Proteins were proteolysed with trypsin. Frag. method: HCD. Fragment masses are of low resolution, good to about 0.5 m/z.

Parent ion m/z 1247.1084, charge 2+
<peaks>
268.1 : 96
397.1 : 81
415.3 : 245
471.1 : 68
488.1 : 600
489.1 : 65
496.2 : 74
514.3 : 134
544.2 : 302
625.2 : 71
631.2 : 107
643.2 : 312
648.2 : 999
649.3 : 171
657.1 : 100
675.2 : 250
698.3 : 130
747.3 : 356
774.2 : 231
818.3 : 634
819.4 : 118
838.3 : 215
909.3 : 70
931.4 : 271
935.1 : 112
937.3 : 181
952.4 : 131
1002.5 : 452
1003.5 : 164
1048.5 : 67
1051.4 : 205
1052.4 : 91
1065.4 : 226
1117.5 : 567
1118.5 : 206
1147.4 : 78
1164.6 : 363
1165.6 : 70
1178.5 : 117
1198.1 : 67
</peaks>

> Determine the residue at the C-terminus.
It is arginine (R).

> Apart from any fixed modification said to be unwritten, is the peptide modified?
Yes, report carbamidomethylation on C18.

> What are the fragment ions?
ion	m/z
y4	488.1
y5 +C(cam)	648.2
y6 +V	747.3
y7 +A	818.3
y8 +L	931.4
y9 +A	1002.5
y10 +D	1117.5
b5	514.3
b6 +E	643.2
b7 +M	774.2
b8 +Y	937.3
b9 +N	1051.4
b10 +I	1164.6
y4-NH3	471.1
y5-NH3	631.2
b5-H2O	496.2
b6-H2O	625.2
b10-NH3	1147.4
a8	909.3
y4 13C	489.1
y5 13C	649.3
y7 13C	819.4
y9 13C	1003.5
b9 13C	1052.4
y10 13C	1118.5
b10 13C	1165.6

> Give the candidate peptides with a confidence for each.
{"VPSTEEMYNIIVDALAVC(cam)PTDR": "near certain"}

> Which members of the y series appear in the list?
y4, y5, y6, y7, y8, y9 and y10.